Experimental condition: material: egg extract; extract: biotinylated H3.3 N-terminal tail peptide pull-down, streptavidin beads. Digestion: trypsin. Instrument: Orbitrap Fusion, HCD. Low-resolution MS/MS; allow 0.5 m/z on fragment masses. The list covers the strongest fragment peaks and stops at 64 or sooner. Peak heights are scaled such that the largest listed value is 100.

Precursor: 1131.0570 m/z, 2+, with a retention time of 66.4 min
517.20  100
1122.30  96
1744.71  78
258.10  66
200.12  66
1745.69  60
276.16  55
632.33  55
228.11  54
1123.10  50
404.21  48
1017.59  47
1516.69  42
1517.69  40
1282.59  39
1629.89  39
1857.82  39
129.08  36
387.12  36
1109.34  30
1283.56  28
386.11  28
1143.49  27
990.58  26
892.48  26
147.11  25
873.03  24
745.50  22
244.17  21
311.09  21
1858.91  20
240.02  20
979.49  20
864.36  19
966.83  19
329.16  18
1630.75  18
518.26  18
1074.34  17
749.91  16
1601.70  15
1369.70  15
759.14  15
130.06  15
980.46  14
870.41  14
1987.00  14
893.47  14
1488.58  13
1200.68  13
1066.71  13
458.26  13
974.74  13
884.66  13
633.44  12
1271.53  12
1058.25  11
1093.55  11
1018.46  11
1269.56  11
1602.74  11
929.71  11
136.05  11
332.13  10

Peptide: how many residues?
Residues: 18.

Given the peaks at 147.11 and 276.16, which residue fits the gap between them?
The step is 129.05; glutamate (E) has residue mass 129.04 and matches it.

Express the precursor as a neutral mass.
Neutral mass = 2 × (m/z − 1.00728) = 2260.099 Da.

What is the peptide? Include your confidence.
NITFTQERYESFIDLQEK (prob. 0.99)

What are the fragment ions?
147.11 -> y(1) +K; 276.16 -> y(2) +E; 404.21 -> y(3) +Q; 517.20 -> y(4) +L; 632.33 -> y(5) +D; 745.50 -> y(6) +I; 892.48 -> y(7) +F; 979.49 -> y(8) +S; 1271.53 -> y(10) +YE; 966.83 -> y(15)²⁺; 1017.59 -> y(16)²⁺ +T; 1074.34 -> y(17)²⁺ +I; 228.11 -> b(2) +NI; 329.16 -> b(3) +T; 990.58 -> b(8); 1282.59 -> b(10) +YE; 1369.70 -> b(11) +S; 1516.69 -> b(12) +F; 759.14 -> b(12)²⁺; 1629.89 -> b(13) +I; 1744.71 -> b(14) +D; 873.03 -> b(14)²⁺; 1857.82 -> b(15) +L; 929.71 -> b(15)²⁺; 1058.25 -> b(17)²⁺ +QE; 129.08 -> y(1)-H2O; 258.10 -> y(2)-H2O; 386.11 -> y(3)-H2O; 884.66 -> y(14)-H2O²⁺; 311.09 -> b(3)-H2O; 458.26 -> b(4)-H2O; 200.12 -> a(2); 1122.30 -> p-H2O²⁺; 136.05 -> immonium Y; 518.26 -> y(4)+i; 633.44 -> y(5)+i; 980.46 -> y(8)+i; 1283.56 -> b(10)+i; 1517.69 -> b(12)+i; 1630.75 -> b(13)+i; 1745.69 -> b(14)+i; 1858.91 -> b(15)+i

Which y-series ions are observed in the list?
y1, y2, y3, y4, y5, y6, y7, y8, y10, y15, y16 and y17.